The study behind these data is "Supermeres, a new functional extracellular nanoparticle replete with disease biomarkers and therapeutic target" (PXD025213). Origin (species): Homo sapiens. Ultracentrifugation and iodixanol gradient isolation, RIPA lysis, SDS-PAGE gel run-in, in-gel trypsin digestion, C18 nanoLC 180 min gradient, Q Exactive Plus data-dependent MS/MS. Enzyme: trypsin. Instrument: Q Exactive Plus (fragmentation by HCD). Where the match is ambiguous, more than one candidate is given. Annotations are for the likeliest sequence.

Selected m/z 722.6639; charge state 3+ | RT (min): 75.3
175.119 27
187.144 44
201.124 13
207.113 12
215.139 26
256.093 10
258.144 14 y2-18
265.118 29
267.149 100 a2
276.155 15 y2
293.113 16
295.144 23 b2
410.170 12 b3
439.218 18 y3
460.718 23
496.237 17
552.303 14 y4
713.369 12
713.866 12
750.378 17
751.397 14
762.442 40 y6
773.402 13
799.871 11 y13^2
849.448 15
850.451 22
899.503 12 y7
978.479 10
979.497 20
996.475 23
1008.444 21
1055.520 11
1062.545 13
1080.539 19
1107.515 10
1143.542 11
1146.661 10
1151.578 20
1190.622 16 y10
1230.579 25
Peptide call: FFDSAC[Carbamidomethyl]TM[Oxidation]GAYHPLLYEK
Confidence: confident
Mods: carbamidomethylation on C6 and oxidation on M8
Calculated mass: 2164.9598 Da
Precursor mass error: +4.6 ppm
Share of listed intensity explained: 35%
Bond coverage: 9 of 17
Protein: Beta-galactoside alpha-2,6-sialyltransferase 1 (ST6GAL1, P15907)
Residues the ladder does not order: S4-A5, C6-M8, G9-Y11, P13-L14, E17-K18